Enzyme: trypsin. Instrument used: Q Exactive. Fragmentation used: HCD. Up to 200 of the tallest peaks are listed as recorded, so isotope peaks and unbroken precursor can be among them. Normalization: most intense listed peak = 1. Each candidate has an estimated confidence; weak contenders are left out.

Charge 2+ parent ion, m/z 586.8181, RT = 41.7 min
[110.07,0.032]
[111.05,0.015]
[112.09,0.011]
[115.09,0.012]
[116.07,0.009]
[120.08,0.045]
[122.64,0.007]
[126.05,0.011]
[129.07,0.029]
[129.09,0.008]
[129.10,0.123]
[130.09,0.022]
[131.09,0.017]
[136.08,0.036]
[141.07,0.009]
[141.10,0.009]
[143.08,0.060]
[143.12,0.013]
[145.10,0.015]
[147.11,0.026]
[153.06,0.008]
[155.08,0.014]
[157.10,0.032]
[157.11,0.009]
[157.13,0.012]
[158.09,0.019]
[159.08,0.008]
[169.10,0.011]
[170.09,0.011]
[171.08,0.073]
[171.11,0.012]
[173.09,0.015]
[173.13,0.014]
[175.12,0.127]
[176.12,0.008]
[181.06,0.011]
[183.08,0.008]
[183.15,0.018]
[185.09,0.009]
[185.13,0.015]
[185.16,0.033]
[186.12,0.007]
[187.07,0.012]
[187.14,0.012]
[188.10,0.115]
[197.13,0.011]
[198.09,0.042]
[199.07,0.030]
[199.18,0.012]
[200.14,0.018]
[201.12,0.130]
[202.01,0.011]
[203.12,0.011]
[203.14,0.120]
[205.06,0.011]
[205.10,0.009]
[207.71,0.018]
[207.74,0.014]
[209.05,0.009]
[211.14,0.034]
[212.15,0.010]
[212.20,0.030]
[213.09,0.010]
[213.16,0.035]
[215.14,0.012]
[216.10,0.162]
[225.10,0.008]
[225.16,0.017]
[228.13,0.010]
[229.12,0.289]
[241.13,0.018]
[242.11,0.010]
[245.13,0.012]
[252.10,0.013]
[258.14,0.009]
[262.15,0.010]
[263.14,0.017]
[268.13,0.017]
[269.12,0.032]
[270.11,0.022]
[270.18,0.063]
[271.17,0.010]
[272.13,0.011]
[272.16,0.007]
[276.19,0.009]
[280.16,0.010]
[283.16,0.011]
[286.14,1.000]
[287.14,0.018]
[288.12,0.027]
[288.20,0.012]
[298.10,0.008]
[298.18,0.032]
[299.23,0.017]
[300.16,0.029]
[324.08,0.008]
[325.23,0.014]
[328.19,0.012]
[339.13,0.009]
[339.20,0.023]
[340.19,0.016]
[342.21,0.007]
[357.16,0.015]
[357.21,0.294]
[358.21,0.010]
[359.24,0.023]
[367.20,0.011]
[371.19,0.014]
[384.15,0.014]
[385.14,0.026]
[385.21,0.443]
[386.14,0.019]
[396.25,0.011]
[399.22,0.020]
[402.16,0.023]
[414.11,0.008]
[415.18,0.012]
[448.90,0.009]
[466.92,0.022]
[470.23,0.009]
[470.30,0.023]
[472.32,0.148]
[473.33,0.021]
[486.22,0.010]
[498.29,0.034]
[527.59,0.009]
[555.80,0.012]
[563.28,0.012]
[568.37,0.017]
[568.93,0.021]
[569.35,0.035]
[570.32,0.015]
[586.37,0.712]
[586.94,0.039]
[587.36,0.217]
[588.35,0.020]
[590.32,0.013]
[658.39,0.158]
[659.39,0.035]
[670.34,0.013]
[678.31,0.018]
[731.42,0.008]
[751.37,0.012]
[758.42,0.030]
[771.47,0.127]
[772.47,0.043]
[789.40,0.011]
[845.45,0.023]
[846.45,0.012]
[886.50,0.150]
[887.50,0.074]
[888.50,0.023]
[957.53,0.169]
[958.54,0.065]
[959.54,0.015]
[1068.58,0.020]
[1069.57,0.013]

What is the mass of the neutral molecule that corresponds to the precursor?
1171.622 Da. Working: subtract the proton mass 1.00728 from the m/z, then multiply by 2.

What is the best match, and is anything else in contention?
NTADLADIALR
Match confidence: confident

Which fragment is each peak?
- 175.12: y1
- 288.20: y2
- 359.24: y3
- 472.32: y4
- 658.39: y6
- 771.47: y7
- 886.50: y8
- 957.53: y9
- 216.10: b2
- 287.14: b3
- 402.16: b4
- 157.11: y1-H2O
- 158.09: y1-NH3
- 271.17: y2-NH3
- 342.21: y3-NH3
- 570.32: y5-NH3
- 198.09: b2-H2O
- 199.07: b2-NH3
- 269.12: b3-H2O
- 270.11: b3-NH3
- 384.15: b4-H2O
- 188.10: a2
- 288.12: internal-TAD
- 300.16: internal-ADL
- 371.19: internal-ADLA
- 415.18: internal-DLAD
- 112.09: immonium R-NH3
- 176.12: y1 13C
- 473.33: y4 13C
- 659.39: y6 13C
- 772.47: y7 13C
- 887.50: y8 13C
- 888.50: y8 13C2
- 958.54: y9 13C
- 959.54: y9 13C2

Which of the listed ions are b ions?
b2, b3 and b4.

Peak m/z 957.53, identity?
m/z 957.53 is labelled y9, which refers to the last 9 residues (ADLADIALR), charge 1+.